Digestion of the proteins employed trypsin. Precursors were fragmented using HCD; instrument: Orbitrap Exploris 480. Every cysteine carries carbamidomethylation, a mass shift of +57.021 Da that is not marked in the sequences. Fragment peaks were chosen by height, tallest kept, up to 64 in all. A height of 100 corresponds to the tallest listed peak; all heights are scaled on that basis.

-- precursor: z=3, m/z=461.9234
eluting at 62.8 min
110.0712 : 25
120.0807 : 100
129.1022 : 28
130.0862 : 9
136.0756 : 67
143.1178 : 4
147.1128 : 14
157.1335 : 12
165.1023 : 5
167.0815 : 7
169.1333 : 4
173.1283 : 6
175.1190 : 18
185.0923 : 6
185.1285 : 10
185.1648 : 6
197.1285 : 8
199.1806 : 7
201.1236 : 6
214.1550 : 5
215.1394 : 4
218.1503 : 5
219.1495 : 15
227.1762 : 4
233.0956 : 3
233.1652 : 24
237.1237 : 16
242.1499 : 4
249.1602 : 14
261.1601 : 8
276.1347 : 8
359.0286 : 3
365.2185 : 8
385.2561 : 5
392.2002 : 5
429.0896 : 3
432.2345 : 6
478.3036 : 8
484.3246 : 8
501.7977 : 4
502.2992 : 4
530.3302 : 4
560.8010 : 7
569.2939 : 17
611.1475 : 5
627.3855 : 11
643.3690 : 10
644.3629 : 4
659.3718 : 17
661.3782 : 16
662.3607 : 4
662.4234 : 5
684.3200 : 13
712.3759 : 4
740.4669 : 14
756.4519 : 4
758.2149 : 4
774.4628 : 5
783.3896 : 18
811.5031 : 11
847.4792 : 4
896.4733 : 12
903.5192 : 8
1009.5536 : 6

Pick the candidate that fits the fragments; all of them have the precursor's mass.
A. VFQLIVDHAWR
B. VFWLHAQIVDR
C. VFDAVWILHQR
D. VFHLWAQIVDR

VFQLIVDHAWR, option A.

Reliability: 99%
Fragment ions: 110.07 (imm. H), 120.08 (imm. F), 175.12 (y1), 219.15 (a2), 392.20 (y6++), 432.23 (y3), 502.30 (internal FQLI), 560.80 (y9-NH3++), 569.29 (y4), 684.32 (y5), 783.39 (y6), 896.47 (y7), 1009.55 (y8)